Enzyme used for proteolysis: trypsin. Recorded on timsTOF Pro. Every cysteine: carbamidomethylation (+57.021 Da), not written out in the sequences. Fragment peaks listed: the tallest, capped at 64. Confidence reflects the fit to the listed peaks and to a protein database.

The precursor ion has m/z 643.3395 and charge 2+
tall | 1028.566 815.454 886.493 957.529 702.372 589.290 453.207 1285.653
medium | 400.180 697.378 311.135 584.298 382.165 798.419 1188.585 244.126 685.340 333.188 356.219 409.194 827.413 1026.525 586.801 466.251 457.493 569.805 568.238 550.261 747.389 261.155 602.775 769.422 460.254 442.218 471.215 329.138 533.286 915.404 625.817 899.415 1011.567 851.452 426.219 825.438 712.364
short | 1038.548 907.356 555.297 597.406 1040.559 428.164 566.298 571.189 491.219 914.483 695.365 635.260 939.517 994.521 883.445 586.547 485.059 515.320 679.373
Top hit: EQAAAIIEQANK
How sure: confident, 99%
Modifications: none; Monoisotopic mass: 1284.6674 Da; Matched intensity: 68%; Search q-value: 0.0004; Precursor neutral mass: 1284.664 Da
Fragment matches: 261.155 (y2) | 460.254 (y4) | 589.290 (y5) | 702.372 (y6) | 815.454 (y7) | 886.493 (y8) | 957.529 (y9) | 1028.566 (y10) | 329.138 (b3) | 400.180 (b4) | 471.215 (b5) | 584.298 (b6) | 697.378 (b7) | 244.126 (y2-NH3) | 685.340 (y6-NH3) | 939.517 (y9-H2O) | 569.805 (y11-H2O²⁺) | 311.135 (b3-H2O) | 382.165 (b4-H2O) | 453.207 (b5-H2O) | 679.373 (b7-H2O)